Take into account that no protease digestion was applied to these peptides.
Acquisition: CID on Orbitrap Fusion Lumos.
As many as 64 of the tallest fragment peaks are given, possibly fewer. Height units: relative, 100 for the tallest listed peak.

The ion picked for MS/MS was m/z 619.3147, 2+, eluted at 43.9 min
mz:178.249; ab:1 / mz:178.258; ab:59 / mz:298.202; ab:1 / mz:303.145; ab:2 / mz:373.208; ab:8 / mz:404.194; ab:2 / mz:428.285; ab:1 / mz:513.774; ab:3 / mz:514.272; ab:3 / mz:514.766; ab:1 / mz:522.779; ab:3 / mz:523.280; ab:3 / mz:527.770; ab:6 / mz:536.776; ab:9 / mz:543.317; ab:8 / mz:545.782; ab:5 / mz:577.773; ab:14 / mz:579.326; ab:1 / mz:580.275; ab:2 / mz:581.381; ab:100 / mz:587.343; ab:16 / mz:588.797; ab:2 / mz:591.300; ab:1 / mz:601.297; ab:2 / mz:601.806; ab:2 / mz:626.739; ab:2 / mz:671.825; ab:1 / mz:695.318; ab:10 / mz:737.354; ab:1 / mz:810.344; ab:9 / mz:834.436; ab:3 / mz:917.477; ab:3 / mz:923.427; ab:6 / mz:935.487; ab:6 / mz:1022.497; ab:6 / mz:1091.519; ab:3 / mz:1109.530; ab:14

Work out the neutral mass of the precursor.
Taking the proton mass 1.00728 off the m/z and then multiplying by 2 gives 1236.615 Da.

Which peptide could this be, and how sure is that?
KSVIDYQTHF
How sure: very strong, 99%

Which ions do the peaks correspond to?
y2 (303.145), y3 (404.194), b4 (428.285), b9-H2O^2+ (527.770), b9^2+ (536.776), b5 (543.317), y5 (695.318), y6 (810.344), b7 (834.436), b8-H2O (917.477), y7 (923.427), b8 (935.487), y8 (1022.497), y9-H2O (1091.519), y9 (1109.530)

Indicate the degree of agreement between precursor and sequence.
The calculated value is m/z 619.3142, and the resulting error is +0.8 ppm.

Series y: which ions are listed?
y2, y3, y5, y6, y7, y8 and y9.